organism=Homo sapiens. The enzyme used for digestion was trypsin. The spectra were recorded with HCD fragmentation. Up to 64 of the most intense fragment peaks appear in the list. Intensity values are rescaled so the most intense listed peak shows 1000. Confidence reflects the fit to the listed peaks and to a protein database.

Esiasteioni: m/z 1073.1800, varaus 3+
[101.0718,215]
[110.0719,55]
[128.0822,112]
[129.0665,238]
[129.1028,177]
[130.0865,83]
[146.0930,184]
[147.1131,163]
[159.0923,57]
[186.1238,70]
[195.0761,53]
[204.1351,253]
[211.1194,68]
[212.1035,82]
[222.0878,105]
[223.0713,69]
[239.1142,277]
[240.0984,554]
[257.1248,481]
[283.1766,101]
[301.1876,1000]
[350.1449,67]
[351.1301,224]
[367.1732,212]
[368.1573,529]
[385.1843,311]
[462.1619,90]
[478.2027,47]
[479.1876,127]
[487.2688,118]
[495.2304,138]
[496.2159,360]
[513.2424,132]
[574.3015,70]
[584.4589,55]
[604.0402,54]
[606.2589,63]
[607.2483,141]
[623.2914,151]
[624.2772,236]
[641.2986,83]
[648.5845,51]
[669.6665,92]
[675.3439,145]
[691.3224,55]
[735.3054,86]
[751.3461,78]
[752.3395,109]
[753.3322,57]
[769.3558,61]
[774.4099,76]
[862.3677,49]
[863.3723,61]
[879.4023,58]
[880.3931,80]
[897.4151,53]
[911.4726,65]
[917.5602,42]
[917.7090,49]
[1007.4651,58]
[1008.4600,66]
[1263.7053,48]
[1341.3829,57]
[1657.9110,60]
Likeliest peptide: QQQQQQQQQQQQQQQQQQHVTSWPGK isolated at M+1
Chance of being right: 60%
Runners-up: another sequence or form (40%)
Fragment assignments: a1+ = 101.0718, imm. H = 110.0719, y1-H2O+ = 129.1028, y1-NH3+ = 130.0865, y1+ = 147.1131, imm. W = 159.0923, y2-H2O+ = 186.1238, y2+ = 204.1351, b2-H2O+ = 239.1142, b2-NH3+ = 240.0984, b2+ = 257.1248, y3-H2O+ = 283.1766, y3+ = 301.1876, b3-H2O+ = 367.1732, b3-NH3+ = 368.1573, b3+ = 385.1843, y4+ = 487.2688, b4-H2O+ = 495.2304, b4-NH3+ = 496.2159, b4+ = 513.2424, y5+ = 574.3015, b5-H2O+ = 623.2914, b5-NH3+ = 624.2772, b5+ = 641.2986, y6+ = 675.3439, b6-H2O+ = 751.3461, b6-NH3+ = 752.3395, b6+ = 769.3558, y7+ = 774.4099, b7-H2O+ = 879.4023, b7-NH3+ = 880.3931, b7+ = 897.4151, y8+ = 911.4726, b8-H2O+ = 1007.4651, b8-NH3+ = 1008.4600